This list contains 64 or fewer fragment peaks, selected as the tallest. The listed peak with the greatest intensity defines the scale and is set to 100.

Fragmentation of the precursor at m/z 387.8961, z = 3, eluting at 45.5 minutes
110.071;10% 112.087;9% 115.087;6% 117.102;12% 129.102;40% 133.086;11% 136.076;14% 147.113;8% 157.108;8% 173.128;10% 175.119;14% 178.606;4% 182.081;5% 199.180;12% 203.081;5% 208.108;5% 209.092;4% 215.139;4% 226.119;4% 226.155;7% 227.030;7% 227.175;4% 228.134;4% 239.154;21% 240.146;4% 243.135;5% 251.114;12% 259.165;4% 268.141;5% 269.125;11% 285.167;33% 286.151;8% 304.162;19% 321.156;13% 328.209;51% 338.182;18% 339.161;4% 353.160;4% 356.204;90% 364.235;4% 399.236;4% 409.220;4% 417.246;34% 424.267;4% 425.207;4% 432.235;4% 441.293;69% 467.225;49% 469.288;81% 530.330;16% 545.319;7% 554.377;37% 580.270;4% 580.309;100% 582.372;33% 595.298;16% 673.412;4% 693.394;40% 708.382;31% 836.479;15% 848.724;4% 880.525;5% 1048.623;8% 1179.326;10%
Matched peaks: 182.081 -> y1 +Y, 338.182 -> y2 +R, 467.225 -> y3 +E, 580.309 -> y4 +I, 693.394 -> y5 +L, 285.167 -> b2 +RQ, 356.204 -> b3 +A, 178.606 -> b3++, 469.288 -> b4 +L, 582.372 -> b5 +L, 321.156 -> y2-NH3, 268.141 -> b2-NH3, 328.209 -> a3, 441.293 -> a4, 554.377 -> a5, 199.180 -> LL-CO internal, 215.139 -> IE-CO internal, 227.175 -> LL internal, 243.135 -> IE internal, 286.151 -> ER internal, 399.236 -> IER internal, 112.087 -> immonium R-NH3, 136.076 -> immonium Y
Plausible peptides:
1. RQALLIERY: firm
Modified residues: none | Monoisotopic mass: 1160.6666 Da | Share of listed intensity explained: 63% | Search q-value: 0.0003 | Organism: Homo sapiens | Precursor neutral mass: 1160.666 Da
Looks chimeric with: VQPKLWARY [z=3] - 228.134 -> b2, 409.220 -> y3, 595.298 -> y4, 708.382 -> y5, 836.479 -> y6

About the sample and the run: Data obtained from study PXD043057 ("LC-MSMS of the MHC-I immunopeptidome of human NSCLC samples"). The sample under study is from Homo sapiens. Experimental condition: material: lung tumor tissue; clinical group: non-small cell lung carcinoma; extract: MHC class I immunoprecipitation (W6/32), eluted peptides. Protease treatment was omitted before the peptides were measured. Instrument for these spectra: orbitrap.